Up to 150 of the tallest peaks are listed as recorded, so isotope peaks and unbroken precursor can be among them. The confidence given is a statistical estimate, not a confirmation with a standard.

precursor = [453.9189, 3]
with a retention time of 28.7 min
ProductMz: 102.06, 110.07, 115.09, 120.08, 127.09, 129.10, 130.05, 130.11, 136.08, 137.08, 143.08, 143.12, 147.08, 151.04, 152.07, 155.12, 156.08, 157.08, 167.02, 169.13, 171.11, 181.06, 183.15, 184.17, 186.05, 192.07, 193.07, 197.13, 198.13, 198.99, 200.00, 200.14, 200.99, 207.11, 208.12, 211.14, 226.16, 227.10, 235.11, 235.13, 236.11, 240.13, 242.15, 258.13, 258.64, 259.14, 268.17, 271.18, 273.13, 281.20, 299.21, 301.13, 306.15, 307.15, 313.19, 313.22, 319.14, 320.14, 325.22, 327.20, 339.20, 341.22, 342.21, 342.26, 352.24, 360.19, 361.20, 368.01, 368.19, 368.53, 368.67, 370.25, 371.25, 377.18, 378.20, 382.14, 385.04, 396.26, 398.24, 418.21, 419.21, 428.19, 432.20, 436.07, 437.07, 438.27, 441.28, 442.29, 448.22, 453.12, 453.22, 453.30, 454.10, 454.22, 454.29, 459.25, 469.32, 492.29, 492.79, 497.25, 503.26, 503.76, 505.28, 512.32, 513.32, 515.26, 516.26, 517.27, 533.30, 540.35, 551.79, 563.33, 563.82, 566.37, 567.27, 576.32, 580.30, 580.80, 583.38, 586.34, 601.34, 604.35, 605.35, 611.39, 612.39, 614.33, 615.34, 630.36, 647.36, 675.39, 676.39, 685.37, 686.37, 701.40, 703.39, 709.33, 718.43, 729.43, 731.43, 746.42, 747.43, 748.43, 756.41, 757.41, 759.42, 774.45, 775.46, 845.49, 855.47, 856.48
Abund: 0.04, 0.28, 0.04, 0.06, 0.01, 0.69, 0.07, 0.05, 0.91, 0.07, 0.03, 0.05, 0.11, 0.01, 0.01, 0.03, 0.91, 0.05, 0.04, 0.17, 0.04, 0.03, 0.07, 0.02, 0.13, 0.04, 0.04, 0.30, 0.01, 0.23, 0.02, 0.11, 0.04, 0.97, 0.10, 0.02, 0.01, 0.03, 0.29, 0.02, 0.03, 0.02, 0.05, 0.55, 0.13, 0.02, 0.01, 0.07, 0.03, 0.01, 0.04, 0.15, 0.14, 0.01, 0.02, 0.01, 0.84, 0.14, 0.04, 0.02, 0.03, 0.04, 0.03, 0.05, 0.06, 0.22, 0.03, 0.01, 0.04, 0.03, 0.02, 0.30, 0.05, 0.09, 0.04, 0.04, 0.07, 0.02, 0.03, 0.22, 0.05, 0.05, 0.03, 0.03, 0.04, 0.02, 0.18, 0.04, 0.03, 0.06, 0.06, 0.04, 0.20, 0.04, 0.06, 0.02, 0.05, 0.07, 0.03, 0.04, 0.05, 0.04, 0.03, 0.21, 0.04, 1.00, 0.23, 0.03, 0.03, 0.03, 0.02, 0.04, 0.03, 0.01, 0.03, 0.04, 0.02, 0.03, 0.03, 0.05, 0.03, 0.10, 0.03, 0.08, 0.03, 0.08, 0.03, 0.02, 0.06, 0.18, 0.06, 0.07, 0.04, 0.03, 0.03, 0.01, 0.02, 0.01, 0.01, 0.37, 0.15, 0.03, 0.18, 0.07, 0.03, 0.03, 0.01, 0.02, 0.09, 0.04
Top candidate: AYAAKVAAVPVYH
Conf.: firm, 99%
Modified residues: none
Bond coverage: 11 of 12
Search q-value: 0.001
Taxon: Diaphorina citri
Peaks accounted for: 110.07 imm(H); 115.09 int. AA-CO; 136.08 imm(Y); 137.08 imm(Y) 13C; 143.08 int. AA; 143.12 int. VA-CO; 156.08 y1; 157.08 y1 13C; 169.13 int. VP-CO; 171.11 int. VA; 197.13 int. VP; 198.13 int. VP 13C; 200.14 int. AK; 207.11 a2; 208.12 a2 13C; 235.11 b2; 236.11 b2 13C; 242.15 int. VAA; 258.13 y4++; 258.64 y4++ 13C; 259.14 y4++ 13C2; 268.17 int. AVP; 271.18 int. AAK; 299.21 int. AKV; 301.13 y2-H2O; 306.15 b3; 307.15 b3 13C; 319.14 y2; 320.14 y2 13C; 339.20 int. AAVP; 341.22 int. VAAV; 360.19 int. PVY; 361.20 int. PVY 13C; 370.25 int. AAKV; 371.25 int. AAKV 13C; 377.18 b4; 418.21 y3; 419.21 y3 13C; 492.29 y9++; 492.79 y9++ 13C; 497.25 y4-H2O; 505.28 b5; 515.26 y4; 516.26 y4 13C; 517.27 y4 13C2; 563.33 y11++; 586.34 b6-H2O; 604.35 b6; 614.33 y5; 675.39 b7; 676.39 b7 13C; 685.37 y6; 686.37 y6 13C; 718.43 a8; 746.42 b8; 747.43 b8 13C; 748.43 b8 13C2; 756.41 y7; 757.41 y7 13C; 845.49 b9; 855.47 y8; 856.48 y8 13C

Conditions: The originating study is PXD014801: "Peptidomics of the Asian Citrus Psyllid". The sample under study is from Diaphorina citri. Digestion protocol: none (no protease). The instrument in this experiment was Orbitrap Fusion Lumos.